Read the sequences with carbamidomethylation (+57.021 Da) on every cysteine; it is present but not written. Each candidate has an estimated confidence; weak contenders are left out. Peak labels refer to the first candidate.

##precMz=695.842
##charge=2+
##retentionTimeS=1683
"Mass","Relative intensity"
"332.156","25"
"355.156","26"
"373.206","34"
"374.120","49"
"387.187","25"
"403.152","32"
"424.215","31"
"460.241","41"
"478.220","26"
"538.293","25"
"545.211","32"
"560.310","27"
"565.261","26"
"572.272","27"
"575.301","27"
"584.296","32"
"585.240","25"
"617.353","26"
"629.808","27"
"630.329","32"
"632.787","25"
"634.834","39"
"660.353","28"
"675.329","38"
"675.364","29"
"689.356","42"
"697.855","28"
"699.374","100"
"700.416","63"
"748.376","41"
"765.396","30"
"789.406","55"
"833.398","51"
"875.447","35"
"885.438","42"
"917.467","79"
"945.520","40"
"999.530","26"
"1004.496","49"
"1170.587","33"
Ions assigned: b4 at 387.187, y5 at 560.310, b6-H2O at 585.240, y6 at 689.356, y8 at 875.447, y9 at 1004.496
Putative IDs:
* ISGEESVEQIGSR | 0.85
Mods: none
Molecular formula: C56H95N17O24
Calculated monoisotopic mass: 1389.6736 Da
Backbone bonds with an ion: 4 of 12
Precursor neutral mass: 1389.669 Da

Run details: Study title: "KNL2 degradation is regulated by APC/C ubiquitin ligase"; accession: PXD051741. Sample organism: Arabidopsis thaliana. Sample details: extract: IgG bead affinity purification, in-gel tryptic digest. The digest was prepared with trypsin. The instrument in this experiment was maXis.